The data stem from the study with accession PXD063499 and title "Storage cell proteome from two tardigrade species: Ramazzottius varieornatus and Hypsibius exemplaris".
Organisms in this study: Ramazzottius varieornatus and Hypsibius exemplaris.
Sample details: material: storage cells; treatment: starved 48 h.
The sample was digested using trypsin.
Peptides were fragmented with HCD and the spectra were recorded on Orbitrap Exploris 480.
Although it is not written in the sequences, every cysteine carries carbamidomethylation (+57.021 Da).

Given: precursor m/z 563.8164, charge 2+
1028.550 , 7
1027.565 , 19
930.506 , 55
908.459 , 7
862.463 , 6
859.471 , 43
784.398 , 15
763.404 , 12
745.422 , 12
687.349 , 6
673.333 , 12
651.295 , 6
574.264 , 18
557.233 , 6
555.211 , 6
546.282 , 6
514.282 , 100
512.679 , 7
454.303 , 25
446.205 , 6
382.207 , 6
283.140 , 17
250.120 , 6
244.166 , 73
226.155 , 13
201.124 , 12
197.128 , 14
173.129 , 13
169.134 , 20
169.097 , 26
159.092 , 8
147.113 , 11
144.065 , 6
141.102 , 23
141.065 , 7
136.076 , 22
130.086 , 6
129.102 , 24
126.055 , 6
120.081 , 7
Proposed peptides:
1. VPANYQPLPK [99%]
Elemental formula: C53H83N13O14
Theoretical neutral mass: 1125.6182 Da
Precursor mass error: +0.0 ppm
Intensity explained: 79%
Protein match: Uncharacterized protein (RvY_15624-1, A0A1D1VWR4)
Location: 209-218
Order not fixed by the main ion series: Y5-Q6, P7-L8
Ions assigned:
| m/z | ion |
|---|---|
| 129.102 | y1-H2O |
| 130.086 | y1-NH3 |
| 136.076 | imm Y |
| 141.102 | internal-PA-CO |
| 147.113 | y1 |
| 169.097 | internal-PA |
| 169.134 | a2 |
| 197.128 | b2 |
| 226.155 | y2-H2O |
| 244.166 | y2 |
| 283.140 | internal-PAN |
| 382.207 | b4 |
| 446.205 | internal-PANY |
| 454.303 | y4 |
| 514.282 | y9++ |
| 574.264 | internal-PANYQ |
| 673.333 | b6 |
| 745.422 | y6 |
| 859.471 | y7 |
| 930.506 | y8 |
| 1027.565 | y9 |